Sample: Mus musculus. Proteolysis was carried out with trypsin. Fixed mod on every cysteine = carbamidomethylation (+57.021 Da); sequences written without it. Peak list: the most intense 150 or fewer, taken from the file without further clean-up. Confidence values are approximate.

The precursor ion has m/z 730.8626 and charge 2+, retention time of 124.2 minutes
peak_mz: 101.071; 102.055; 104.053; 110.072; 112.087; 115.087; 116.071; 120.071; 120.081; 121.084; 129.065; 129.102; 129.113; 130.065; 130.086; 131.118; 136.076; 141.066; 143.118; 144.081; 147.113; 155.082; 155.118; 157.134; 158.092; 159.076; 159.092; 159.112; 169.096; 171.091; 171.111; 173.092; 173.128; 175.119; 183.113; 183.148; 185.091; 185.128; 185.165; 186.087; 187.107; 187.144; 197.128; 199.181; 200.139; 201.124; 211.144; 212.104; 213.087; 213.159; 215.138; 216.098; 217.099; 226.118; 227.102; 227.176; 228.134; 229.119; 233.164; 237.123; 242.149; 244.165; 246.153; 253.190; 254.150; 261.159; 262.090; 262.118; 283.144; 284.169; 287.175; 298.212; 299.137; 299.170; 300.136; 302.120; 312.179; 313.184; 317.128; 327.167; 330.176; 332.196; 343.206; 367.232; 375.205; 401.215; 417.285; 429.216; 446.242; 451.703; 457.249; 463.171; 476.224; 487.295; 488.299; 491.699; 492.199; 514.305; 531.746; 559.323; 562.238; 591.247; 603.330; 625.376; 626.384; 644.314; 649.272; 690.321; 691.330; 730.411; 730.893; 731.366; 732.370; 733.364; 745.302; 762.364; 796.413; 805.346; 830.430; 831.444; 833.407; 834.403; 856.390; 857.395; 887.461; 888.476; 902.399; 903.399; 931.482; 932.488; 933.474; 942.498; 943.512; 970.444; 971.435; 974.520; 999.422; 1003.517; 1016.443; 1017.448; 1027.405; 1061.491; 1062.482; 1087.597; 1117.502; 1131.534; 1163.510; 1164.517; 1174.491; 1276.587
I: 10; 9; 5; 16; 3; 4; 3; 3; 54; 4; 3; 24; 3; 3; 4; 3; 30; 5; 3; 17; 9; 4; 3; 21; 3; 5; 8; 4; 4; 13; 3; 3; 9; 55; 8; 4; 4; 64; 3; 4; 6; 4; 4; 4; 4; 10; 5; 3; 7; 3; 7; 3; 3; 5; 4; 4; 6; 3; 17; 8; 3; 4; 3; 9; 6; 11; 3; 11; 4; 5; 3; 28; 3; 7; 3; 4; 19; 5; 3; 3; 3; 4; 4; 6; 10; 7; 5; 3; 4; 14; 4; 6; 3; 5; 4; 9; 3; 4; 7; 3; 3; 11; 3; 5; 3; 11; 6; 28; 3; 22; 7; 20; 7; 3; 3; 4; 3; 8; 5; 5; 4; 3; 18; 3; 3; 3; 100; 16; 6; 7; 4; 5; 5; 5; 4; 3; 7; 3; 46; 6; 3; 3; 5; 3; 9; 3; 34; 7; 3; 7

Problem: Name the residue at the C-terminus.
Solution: Arginine, written R.

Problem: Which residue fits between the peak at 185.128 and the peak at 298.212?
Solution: Between the peaks lies a gap of 113.084, matching leucine or isoleucine (L/I), for which the residue mass is 113.084.

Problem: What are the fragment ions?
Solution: y1 +R 175.119; y3 +WD 476.224; y4 +S[Formyl] 591.247; y5 +V 690.321; y6 +D 805.346; y7 +P 902.399; y7++ 451.703; y8 +N 1016.443; y9 +F 1163.510; y10 +L 1276.587; b2 +LA 185.128; b3 +L 298.212; b5 +FN 559.323; y1-NH3 158.092; y8-NH3 999.422; a2 157.134; int PD-CO 185.091; int NP 212.104; int PD 213.087; int LF-CO 233.164; int LF 261.159; int FN 262.118; int ALF 332.196; int ALFN 446.242; R-NH3 immonium 112.087; F immonium 120.081; R immonium 129.113; W immonium 159.092; F immonium isotope 121.084; y5 isotope 691.330; y7 isotope 903.399; y8 isotope 1017.448; y9 isotope 1164.517

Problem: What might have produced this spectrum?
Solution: LALFNPDVS[Formyl]WDR
Estimated confidence: good

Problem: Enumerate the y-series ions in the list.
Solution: y1, y3, y4, y5, y6, y7, y8, y9 and y10.

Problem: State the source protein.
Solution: Cytochrome c oxidase subunit NDUFA4 (Ndufa4, Q62425), residues 36 to 47.

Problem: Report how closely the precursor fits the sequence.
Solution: Computed m/z 730.8621, giving +0.7 ppm error.